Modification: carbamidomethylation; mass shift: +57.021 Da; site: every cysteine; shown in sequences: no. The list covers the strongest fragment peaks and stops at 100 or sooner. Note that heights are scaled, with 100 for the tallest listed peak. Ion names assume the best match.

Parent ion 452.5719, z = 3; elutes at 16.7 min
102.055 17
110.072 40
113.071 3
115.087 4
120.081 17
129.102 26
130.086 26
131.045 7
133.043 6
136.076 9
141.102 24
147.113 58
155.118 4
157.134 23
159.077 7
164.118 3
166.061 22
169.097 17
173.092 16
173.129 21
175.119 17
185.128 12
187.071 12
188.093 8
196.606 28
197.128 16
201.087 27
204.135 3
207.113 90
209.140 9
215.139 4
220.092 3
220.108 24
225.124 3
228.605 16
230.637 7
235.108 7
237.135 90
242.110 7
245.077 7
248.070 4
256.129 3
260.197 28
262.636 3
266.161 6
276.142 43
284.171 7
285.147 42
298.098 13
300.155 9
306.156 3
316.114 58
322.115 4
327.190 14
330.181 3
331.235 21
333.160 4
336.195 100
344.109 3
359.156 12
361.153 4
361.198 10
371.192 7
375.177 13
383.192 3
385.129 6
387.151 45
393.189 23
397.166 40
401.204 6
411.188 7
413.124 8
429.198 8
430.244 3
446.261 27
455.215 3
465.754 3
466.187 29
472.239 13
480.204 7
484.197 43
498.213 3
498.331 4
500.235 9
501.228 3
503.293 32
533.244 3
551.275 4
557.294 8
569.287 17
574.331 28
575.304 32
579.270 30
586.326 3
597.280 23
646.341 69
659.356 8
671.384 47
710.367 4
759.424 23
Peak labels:
- 147.113: y1 +K
- 260.197: y2 +I
- 331.235: y3 +A
- 446.261: y4 +D
- 575.304: y5 +E
- 646.341: y6 +A
- 759.424: y7 +L
- 237.135: b2 +VH
- 397.166: b3 +C
- 484.197: b4 +S
- 597.280: b5 +I
- 710.367: b6 +L
- 129.102: y1-H2O
- 130.086: y1-NH3
- 557.294: y5-H2O
- 466.187: b4-H2O
- 579.270: b5-H2O
- 209.140: a2
- 569.287: a5
- 300.155: internal DAI
- 316.114: internal AED
- 361.153: internal CSI
- 385.129: internal HCS
- 387.151: internal AEDA
- 429.198: internal LAED
- 498.213: internal HCSI
- 102.055: imm. E
- 110.072: imm. H
- 133.043: imm. C(cam)
Suggested sequence: VHCSILAEDAIK
Reliability: 0.99
Next best: none
Formula: C58H98N16O19S; Monoisotopic mass: 1354.6915 Da; Mass error: +1.8 ppm; Matched intensity: 45%; Backbone bonds with an ion: 10 of 11; Organism: Vibrio anguillarum; Measured neutral mass: 1354.694 Da

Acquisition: Biological source: Vibrio anguillarum. The study examines how the fish pathogen Vibrio anguillarum adapts its proteome to conditions mimicking vibriosis: growth phase, oxidative stress, iron limitation and exposure to salmon serum (complement). Cell pellets and secretomes were profiled by label-free proteomics. Cultures in LB with 2% salt (LBs20) at 25°C harvested at several OD600 values or grown in M9va with salmon serum; pellet and secretome separated, bead homogenization, TCA precipitation, trypsin digestion, nanoLC-MS/MS on Ultimate 3000 with Q Exactive. Enzymatic digestion was performed using trypsin. The measurements used Q Exactive as the mass spectrometer and HCD for fragmentation.